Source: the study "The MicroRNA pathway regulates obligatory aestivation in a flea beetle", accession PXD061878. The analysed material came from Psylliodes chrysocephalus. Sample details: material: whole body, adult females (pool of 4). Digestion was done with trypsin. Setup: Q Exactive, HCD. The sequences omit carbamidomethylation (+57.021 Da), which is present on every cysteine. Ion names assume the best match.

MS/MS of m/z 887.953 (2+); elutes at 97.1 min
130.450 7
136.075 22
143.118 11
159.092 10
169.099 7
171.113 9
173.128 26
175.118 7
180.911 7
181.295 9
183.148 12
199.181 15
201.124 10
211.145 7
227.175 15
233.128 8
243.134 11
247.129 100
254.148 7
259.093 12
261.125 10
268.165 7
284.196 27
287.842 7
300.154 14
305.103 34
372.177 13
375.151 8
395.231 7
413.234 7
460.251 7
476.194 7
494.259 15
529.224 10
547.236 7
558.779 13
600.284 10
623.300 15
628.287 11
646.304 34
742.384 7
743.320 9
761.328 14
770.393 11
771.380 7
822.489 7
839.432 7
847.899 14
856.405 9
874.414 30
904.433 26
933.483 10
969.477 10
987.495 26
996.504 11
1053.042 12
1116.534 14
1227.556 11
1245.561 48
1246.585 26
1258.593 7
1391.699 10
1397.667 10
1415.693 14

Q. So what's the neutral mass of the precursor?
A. Taking the proton mass 1.00728 off the m/z and then multiplying by 2 gives 1773.891 Da.

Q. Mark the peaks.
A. y2 (247.129), b4 (375.151), b5 (476.194), b6 (547.236), b7 (646.304), b8 (761.328), b9 (874.414), b10 (987.495), b11 (1116.534), b14 (1415.693), y7-H2O (770.393), b6-H2O (529.224), b7-H2O (628.287), b8-H2O (743.320), b9-H2O (856.405), b10-H2O (969.477), b12-H2O (1227.556), b14-H2O (1397.667), int(AV-CO) (143.118), int(AV) (171.113), int(IL-CO) (199.181), int(IL) (227.175), int(LE) (243.134), int(EE) (259.093), int(LGL) (284.196), int(ELG) (300.154), int(LEE) (372.177)

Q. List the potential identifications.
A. TGTDTAVDILEELGLLD
How sure: very strong, 99%